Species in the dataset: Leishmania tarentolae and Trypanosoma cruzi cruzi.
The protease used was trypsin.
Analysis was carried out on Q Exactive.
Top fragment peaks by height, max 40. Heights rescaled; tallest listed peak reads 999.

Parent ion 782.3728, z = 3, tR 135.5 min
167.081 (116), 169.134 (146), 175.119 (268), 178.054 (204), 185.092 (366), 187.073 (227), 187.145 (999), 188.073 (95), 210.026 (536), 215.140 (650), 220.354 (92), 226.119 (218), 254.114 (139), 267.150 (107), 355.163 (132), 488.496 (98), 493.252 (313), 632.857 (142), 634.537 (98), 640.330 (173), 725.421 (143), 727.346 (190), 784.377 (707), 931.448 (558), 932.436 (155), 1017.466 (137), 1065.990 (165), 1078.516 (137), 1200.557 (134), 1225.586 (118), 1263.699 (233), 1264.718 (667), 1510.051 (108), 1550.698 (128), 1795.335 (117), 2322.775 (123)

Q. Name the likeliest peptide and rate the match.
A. LTPSSEYDRAFFFGSFFNGR
Probability: 99%

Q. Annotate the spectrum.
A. 175.119 is y1; 493.252 is y4; 640.330 is y5; 784.377 is y7; 931.448 is y8; 1078.516 is y9; 1225.586 is y10; 1017.466 is y17 2+; 1065.990 is y18 2+; 215.140 is b2; 187.145 is a2; 167.081 is PS-H2O internal; 185.092 is PS internal

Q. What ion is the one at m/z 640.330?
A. m/z 640.330 is identified as y5, representing the last 5 residues (FFNGR), charge 1+.

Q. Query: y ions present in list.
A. y1, y4, y5, y7, y8, y9, y10, y17 and y18.

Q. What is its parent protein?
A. Large ribosomal subunit protein uL4m (LtaPh_1112600, A0A640KBE3, Leishmania tarentolae), residues 278 to 297.